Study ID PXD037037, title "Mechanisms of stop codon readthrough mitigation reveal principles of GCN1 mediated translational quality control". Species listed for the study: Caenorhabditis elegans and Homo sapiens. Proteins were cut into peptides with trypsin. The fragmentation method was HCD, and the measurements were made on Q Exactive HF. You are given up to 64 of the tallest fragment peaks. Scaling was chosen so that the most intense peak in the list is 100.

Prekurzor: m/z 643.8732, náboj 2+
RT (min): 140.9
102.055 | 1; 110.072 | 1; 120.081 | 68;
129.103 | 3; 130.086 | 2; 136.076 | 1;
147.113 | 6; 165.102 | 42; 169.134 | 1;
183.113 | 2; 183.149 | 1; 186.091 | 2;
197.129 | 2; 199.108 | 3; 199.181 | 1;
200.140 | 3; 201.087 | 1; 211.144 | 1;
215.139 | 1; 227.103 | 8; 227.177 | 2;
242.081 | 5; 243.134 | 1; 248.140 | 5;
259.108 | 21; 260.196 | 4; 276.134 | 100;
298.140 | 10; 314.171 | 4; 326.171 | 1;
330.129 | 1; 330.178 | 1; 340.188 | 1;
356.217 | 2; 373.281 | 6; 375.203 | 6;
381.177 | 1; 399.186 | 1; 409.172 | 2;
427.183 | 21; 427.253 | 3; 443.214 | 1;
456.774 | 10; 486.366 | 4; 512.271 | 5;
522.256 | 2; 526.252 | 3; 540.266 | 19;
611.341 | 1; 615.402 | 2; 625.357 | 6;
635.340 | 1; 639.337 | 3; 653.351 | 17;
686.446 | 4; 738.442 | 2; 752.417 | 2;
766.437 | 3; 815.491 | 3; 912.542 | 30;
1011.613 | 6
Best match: FQVPEAEILLK, probability 99%
Modifications: none
Molecular formula: C61H99N13O17
Calculated monoisotopic mass: 1285.7282 Da
Precursor error: +2.8 ppm
Protein: Valine--tRNA ligase (glp-4, Q9U1Q4)
Residues: 551-561
Protein's organism: Caenorhabditis elegans
Neutral mass: 1285.732 Da
Stretches of unproven order: F1-Q2
Explained peaks: 102.055 -> imm(E) | 120.081 -> imm(F) | 129.103 -> y(1)-H2O | 130.086 -> y(1)-NH3 | 147.113 -> y(1) | 169.134 -> internal VP-CO | 197.129 -> internal VP | 199.108 -> internal PE-CO | 199.181 -> internal IL-CO | 201.087 -> internal EA | 215.139 -> internal EI-CO | 227.103 -> internal PE | 227.177 -> internal IL | 243.134 -> internal EI | 248.140 -> a(2) | 259.108 -> b(2)-NH3 | 260.196 -> y(2) | 276.134 -> b(2) | 298.140 -> internal PEA | 314.171 -> internal AEI | 326.171 -> internal VPE | 330.129 -> internal EAE | 356.217 -> internal EIL | 373.281 -> y(3) | 375.203 -> b(3) | 427.183 -> internal PEAE | 427.253 -> internal AEIL | 443.214 -> internal EAEI | 456.774 -> y(8)²⁺ | 486.366 -> y(4) | 540.266 -> internal PEAEI | 615.402 -> y(5) | 653.351 -> internal PEAEIL | 686.446 -> y(6) | 815.491 -> y(7) | 912.542 -> y(8) | 1011.613 -> y(9)